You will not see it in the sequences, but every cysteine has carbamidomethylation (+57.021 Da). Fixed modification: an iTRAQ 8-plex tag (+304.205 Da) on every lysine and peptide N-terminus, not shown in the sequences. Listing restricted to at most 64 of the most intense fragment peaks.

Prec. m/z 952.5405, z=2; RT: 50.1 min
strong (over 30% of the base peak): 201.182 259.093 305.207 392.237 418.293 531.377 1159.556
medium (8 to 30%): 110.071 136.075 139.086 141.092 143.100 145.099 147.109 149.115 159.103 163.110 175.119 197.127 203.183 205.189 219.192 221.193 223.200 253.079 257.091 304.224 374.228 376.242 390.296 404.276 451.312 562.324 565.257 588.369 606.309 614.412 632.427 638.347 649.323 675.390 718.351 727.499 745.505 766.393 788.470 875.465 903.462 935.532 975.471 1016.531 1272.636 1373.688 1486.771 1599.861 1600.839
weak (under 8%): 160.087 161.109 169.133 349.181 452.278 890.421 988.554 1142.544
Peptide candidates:
  LITLPSPLAESESSR [very strong]
Mods: only the fixed ones | Elemental formula: C76[13C]7H142N21[15N]O28 | Theoretical neutral mass: 1903.0569 Da | Precursor error: +5.0 ppm | Intensity explained: 33% | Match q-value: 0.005 | Protein: UBA domain-containing protein (C7M84_018994, A0A3R7MJ73) | Position in protein: 252-266 | Protein's organism: Penaeus vannamei | Order not fixed by the main ion series: P5-S6, P7-E10, S11-E12
Interpreted peaks: {"175.12": "y1", "349.18": "y3", "565.26": "y5", "975.47": "y9", "1159.56": "y11", "1272.64": "y12", "1373.69": "y13", "1486.77": "y14", "418.29": "b1", "531.38": "b2", "632.43": "b3", "745.51": "b4", "1142.54": "y11-NH3", "614.41": "b3-H2O", "727.50": "b4-H2O", "390.30": "a1"}

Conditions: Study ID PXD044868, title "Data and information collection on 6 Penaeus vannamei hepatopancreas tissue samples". Source organism: Penaeus vannamei. Sample conditions: material: hepatopancreas; treatment: white spot syndrome virus infection; time: 12 h post infection. Digestion was done with trypsin. Data acquired on Q Exactive HF.